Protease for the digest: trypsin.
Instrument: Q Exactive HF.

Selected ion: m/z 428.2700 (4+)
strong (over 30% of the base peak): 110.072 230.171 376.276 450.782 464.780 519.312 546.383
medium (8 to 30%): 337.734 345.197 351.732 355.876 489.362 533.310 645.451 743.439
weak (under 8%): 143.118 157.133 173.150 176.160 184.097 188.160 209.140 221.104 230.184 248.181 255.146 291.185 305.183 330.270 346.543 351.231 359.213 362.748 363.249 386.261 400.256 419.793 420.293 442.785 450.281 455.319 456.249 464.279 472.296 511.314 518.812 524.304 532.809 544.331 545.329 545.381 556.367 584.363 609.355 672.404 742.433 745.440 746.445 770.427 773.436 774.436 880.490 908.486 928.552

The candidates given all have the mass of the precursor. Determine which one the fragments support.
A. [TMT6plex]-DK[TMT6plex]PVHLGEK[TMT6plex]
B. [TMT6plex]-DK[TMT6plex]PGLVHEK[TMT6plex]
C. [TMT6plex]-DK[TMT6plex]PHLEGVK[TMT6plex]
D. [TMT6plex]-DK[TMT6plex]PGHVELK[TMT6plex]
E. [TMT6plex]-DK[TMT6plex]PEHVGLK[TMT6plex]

E fits best. Matched b and y ions per candidate: 4 for A, 4 for B, 4 for C, 5 for D and 11 for E.

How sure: 99%
Interpreted peaks: 110.07 (imm H), 464.78 (b4^2+), 546.38 (y3), 230.17 (cleaved tag), 376.28 (y1), 351.73 (b2^2+), 533.31 (b5^2+), 345.20 (b1), 489.36 (y2), 645.45 (y4), 355.88 (b5^3+), 400.26 (b3^2+), 455.32 (internal K[TMT6plex]P), 928.55 (b4), 524.30 (b5-H2O^2+), 584.36 (internal K[TMT6plex]PE)